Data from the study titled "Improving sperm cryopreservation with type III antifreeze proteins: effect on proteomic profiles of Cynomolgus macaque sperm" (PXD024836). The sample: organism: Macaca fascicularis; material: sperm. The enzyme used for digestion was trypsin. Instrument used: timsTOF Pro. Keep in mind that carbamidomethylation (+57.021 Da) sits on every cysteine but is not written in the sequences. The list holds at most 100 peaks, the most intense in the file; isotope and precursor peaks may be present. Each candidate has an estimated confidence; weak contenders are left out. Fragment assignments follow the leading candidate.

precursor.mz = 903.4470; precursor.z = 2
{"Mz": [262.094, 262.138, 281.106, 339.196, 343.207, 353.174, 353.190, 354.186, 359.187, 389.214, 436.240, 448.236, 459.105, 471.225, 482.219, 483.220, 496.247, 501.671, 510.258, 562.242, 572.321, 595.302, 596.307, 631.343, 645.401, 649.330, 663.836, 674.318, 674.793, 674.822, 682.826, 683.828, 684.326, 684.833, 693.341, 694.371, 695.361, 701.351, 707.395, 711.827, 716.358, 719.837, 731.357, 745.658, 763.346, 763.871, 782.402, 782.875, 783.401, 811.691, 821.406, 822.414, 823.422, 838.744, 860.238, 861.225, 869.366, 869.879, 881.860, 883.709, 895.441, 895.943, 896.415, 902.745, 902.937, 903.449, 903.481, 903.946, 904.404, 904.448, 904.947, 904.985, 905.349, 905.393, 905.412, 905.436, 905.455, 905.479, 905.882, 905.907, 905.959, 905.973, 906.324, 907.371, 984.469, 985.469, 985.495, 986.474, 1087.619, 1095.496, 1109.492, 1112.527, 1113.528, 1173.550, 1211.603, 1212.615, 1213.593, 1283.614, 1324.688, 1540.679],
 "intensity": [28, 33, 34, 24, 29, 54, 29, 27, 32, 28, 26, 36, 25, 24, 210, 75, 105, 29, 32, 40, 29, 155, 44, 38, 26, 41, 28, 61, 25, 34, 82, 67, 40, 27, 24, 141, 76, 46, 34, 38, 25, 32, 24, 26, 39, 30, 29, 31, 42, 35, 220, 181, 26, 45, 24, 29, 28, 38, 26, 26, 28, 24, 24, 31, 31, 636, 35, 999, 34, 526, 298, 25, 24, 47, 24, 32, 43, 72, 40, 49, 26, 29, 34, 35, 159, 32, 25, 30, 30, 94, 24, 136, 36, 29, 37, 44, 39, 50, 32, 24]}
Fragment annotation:
* 262.138 = y2 +DK
* 359.187 = y3 +P
* 496.247 = y4 +H
* 821.406 = y7 +PVE
* 984.469 = y8 +Y
* 1112.527 = y9 +Q
* 1211.603 = y10 +V
* 1324.688 = y11 +L
* 353.174 = b3 +(pyro)-ELQ
* 482.219 = b4 +E
* 595.302 = b5 +L
* 694.371 = b6 +V
* 985.495 = b8 +QY
* 1095.496 = y9-17
* 782.875 = y13-17^2
* 763.871 = b13-18^2
* 903.449 = p^2
* 483.220 = b4 M+1
* 596.307 = b5 M+1
* 822.414 = y7 M+1
* 823.422 = y7 M+2
* 903.946 = p^2 M+1
* 904.448 = p^2 M+2
* 904.947 = p^2 M+3
* 985.469 = y8 M+1
* 986.474 = y8 M+2
* 1113.528 = y9 M+1
* 1212.615 = y10 M+1
Suggested sequence: (pyro)-ELQELVQYPVEHPDK, 75%
Measured neutral mass: 1804.879 Da